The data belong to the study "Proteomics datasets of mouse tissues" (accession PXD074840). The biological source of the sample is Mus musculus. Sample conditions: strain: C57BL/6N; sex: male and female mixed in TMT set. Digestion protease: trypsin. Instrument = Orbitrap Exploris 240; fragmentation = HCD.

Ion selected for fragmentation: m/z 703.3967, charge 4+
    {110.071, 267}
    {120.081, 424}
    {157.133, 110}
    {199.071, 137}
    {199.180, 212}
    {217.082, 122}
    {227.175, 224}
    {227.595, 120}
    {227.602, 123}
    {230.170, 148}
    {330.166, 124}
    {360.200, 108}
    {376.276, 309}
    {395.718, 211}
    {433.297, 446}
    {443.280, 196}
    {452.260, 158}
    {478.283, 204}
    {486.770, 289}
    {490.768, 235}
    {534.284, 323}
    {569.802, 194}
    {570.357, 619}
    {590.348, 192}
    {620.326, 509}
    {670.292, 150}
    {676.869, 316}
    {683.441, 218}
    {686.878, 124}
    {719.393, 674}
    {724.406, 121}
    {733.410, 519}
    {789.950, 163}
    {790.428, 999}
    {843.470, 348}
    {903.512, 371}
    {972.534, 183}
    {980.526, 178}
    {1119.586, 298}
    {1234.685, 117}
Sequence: [TMT6plex]-NVFEALSELIILTASHC[Carbamidomethyl]LHGK[TMT6plex]
Confidence: near certain
Modifications: a TMT 6/10/11-plex tag on the N-terminus, carbamidomethylation on C17 and a TMT 6/10/11-plex tag on K21 | Chemical formula: C121[13C]8H210N30[15N]2O35S | Matched intensity: 84% | Protein match: Lanosterol 14-alpha demethylase (Cyp51a1, Q8K0C4) | Precursor neutral mass: 2809.558 Da | Residues whose order the peaks leave open: N1-V2, S7-E8
Identified fragments:
- 110.07: Imm-H
- 120.08: Imm-F
- 199.07: int SE-18
- 199.18: int LI-28
- 217.08: int SE
- 227.18: int LI
- 230.17: intact tag
- 330.17: int LSE
- 376.28: y(1)
- 433.30: y(2)
- 443.28: b(2)
- 490.77: y(6)^2+
- 534.28: y(7)^2+
- 569.80: y(8)^2+
- 570.36: y(3)
- 590.35: b(3)
- 620.33: y(9)^2+
- 676.87: y(10)^2+
- 683.44: y(4)
- 719.39: b(4)
- 724.41: y(11)-18^2+
- 733.41: y(11)^2+
- 789.95: y(12)^2+
- 790.43: b(5)
- 843.47: y(5)
- 903.51: b(6)
- 972.53: b(7)-18
- 980.53: y(6)
- 1119.59: b(8)